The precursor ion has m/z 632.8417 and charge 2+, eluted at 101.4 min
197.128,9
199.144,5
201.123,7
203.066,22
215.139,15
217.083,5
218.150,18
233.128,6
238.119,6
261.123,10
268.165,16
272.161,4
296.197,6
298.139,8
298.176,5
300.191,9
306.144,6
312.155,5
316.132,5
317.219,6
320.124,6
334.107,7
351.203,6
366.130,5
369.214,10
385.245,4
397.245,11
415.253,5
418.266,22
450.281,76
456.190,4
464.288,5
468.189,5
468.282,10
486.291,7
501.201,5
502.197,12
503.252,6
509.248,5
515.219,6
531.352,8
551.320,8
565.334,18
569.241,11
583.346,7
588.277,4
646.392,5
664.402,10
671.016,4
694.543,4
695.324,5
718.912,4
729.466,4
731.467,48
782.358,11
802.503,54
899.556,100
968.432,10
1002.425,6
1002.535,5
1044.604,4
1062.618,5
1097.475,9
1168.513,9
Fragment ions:
y9+ 899.56
y9++ 450.28
y8+ 802.50
y7+ 731.47
y4+ 418.27
b2+ 203.07
y2+ 218.15
int. PAV 268.17
int. TL 215.14
int. YP 261.12
int. PAVT 369.21
y3-NH3+ 300.19
int. TL-H2O 197.13
y5+ 531.35
int. PAVTLT 583.35
y2-NH3+ 201.12
int. YP-CO 233.13
y3+ 317.22
y10+ 1062.62
b3+ 366.13
int. VTLT 415.25
int. AVT 272.16
y10-H2O+ 1044.60
int. AVTL 385.25
Peptide call: SDYPAVTLTVAK
Probability correct: 0.99
Mods: none
Chemical formula: C57H93N13O19
Calculated mass: 1263.6711 Da
Precursor mass error: -1.8 ppm
Matched intensity: 63%
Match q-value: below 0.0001
Order not shown by the fragments: S1-D2, V6-T7, A11-K12

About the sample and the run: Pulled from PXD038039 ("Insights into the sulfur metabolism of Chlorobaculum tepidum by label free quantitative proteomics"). Sample species: Chlorobaculum tepidum TLS. Sample conditions: material: whole cell lysate; time: 40 hours post incubation. Protein cleavage by trypsin. The data were collected using HCD fragmentation.